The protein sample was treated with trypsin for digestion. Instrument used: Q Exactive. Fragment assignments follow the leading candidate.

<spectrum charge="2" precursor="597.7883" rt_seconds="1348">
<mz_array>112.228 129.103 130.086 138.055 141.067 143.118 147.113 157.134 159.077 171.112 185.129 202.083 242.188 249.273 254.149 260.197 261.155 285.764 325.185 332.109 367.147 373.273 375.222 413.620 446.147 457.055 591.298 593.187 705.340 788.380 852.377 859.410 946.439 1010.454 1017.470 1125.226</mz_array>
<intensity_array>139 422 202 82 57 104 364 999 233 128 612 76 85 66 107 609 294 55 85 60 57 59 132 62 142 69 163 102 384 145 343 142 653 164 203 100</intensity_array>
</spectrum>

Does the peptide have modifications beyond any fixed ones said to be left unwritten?
Yes (oxidation on M5).

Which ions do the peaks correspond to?
a(2)+ at 157.134, b(2)+ at 185.129, y(2)+ at 260.197, y(1)-H2O+ at 129.103, y(6)+ at 705.340, y(1)+ at 147.113, y(7)+ at 852.377, internal AS at 159.077, y(1)-NH3+ at 130.086, y(9)+ at 1010.454, y(5)+ at 591.298, y(7)-CH4SO+ at 788.380, y(8)-CH4SO+ at 859.410, y(3)+ at 375.222, b(3)-H2O+ at 254.149, b(4)-H2O+ at 325.185, y(2)-H2O+ at 242.188, internal NS at 202.083, internal SED at 332.109, internal AS-H2O at 141.067

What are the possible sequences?
IASAM[Oxidation]NSEDLK [0.99]

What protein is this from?
Chemotaxis protein CheX (cheX, S5ZTX7, Treponema pedis), residues 68 to 78.

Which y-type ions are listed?
y1, y2, y3, y5, y6, y7 and y9.